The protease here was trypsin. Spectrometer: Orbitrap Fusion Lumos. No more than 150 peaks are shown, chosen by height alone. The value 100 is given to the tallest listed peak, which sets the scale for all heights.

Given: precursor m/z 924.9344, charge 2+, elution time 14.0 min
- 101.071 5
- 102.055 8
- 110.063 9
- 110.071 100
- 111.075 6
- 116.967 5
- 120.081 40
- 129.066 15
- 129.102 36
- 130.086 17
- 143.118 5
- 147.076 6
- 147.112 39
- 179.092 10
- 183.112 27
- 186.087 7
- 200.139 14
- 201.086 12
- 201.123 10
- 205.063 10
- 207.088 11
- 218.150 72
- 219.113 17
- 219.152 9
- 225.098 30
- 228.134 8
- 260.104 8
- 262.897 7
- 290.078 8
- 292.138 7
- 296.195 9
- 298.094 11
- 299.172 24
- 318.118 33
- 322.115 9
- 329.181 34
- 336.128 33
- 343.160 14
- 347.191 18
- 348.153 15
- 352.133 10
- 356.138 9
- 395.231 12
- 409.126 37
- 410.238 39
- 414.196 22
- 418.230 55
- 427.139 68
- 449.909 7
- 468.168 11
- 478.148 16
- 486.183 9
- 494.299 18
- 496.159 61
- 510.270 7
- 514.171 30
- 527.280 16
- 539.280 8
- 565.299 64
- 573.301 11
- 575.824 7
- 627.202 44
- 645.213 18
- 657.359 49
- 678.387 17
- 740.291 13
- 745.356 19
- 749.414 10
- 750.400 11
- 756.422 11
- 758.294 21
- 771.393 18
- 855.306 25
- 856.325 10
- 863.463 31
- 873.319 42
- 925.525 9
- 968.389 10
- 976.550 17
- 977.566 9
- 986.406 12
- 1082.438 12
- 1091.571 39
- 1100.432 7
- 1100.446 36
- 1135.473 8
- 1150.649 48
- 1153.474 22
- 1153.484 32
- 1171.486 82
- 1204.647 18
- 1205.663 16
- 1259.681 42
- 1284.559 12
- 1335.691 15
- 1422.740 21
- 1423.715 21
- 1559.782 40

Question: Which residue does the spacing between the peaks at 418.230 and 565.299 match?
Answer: Peak-to-peak difference 147.069; matches phenylalanine (F), residue mass 147.068.

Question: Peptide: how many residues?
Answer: Length: 16 residues.

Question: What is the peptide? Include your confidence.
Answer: EC(+57.02)HSMLDINALFAEAK, 99%

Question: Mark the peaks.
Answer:
147.112: y1
218.150: y2
347.191: y3
418.230: y4
565.299: y5
678.387: y6
749.414: y7
863.463: y8
976.550: y9
1091.571: y10
1204.647: y11
1335.691: y12
1422.740: y13
1559.782: y14
290.078: b2
427.139: b3
514.171: b4
645.213: b5
758.294: b6
873.319: b7
986.406: b8
1100.446: b9
1171.486: b10
1284.559: b11
129.102: y1-H2O
130.086: y1-NH3
200.139: y2-H2O
201.123: y2-NH3
329.181: y3-H2O
771.393: y14-H2O++
409.126: b3-H2O
496.159: b4-H2O
627.202: b5-H2O
740.291: b6-H2O
855.306: b7-H2O
968.389: b8-H2O
1082.438: b9-H2O
1153.474: b10-H2O
102.055: a1
186.087: internal NA
201.086: internal AE
207.088: internal HS-H2O
219.113: internal FA
225.098: internal HS
228.134: internal IN
298.094: internal C(+57.02)H
299.172: internal INA
343.160: internal DIN
348.153: internal FAE
356.138: internal HSM
414.196: internal DINA
110.071: immonium H
120.081: immonium F
111.075: immonium H isotope
219.152: y2 isotope

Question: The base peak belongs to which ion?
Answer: mz=110.071; ion=immonium H; description=the immonium ion of histidine

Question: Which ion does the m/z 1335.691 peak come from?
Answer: For m/z 1335.691, the assignment is y12: the last 12 residues (MLDINALFAEAK), charge 1+.

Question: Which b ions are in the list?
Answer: b2, b3, b4, b5, b6, b7, b8, b9, b10 and b11.

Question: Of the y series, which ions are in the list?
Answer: y1, y2, y3, y4, y5, y6, y7, y8, y9, y10, y11, y12, y13 and y14.